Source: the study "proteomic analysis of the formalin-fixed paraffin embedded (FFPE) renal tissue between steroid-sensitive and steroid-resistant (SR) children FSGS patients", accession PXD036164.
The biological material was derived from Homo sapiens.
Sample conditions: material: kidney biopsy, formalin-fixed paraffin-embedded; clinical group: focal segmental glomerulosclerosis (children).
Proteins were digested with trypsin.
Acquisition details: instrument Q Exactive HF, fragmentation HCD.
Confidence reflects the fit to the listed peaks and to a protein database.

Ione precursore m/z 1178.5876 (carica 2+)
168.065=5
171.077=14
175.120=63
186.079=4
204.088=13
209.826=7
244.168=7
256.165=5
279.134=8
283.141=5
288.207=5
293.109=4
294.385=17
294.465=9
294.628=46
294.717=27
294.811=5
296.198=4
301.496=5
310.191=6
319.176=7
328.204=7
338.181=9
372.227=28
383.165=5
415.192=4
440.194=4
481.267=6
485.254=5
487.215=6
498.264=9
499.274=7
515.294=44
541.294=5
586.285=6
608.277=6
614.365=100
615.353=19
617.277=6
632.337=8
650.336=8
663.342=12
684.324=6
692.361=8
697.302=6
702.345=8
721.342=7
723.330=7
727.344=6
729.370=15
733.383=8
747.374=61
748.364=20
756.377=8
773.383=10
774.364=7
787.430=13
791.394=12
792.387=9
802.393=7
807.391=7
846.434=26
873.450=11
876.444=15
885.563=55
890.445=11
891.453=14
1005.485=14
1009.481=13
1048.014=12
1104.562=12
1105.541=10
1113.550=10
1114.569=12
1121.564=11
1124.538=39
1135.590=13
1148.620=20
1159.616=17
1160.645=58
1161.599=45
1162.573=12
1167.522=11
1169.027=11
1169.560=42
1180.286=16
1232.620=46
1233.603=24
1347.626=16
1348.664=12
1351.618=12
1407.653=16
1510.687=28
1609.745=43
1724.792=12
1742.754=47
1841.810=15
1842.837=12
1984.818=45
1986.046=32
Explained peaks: 175.120: y1 +R, 319.176: y3 +GS, 515.294: y5 +PV, 614.365: y6 +V, 876.444: y8 +FD, 1005.485: y9 +E, 1104.562: y10 +V, 1232.620: y11 +Q, 1510.687: y13 +YD, 1724.792: y15 +DV, 244.168: b2 +K(+14.02)T, 372.227: b3 +Q, 632.337: b5 +PY, 747.374: b6 +D, 846.434: b7 +V, 1009.481: b8 +Y, 1124.538: b9 +D, 1048.014: b18^2, 498.264: y5-NH3, 729.370: b6-H2O, 1609.745: b13-H2O, 1169.560: parent-H2O^2, 296.198: int VPV
Interpretation: K(+14.02)TQPYDVYDQVEFDVPVGSR, probability 85%
Modifications: methylation on K1
Calculated mass: 2355.1383 Da
Precursor mass error: +9.5 ppm
Matched intensity: 39%
Bonds covered: 15 of 19
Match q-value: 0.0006
Protein's organism: Homo sapiens
Order not fixed by the main ion series: K1-T2, P4-Y5, F13-D14, P16-V17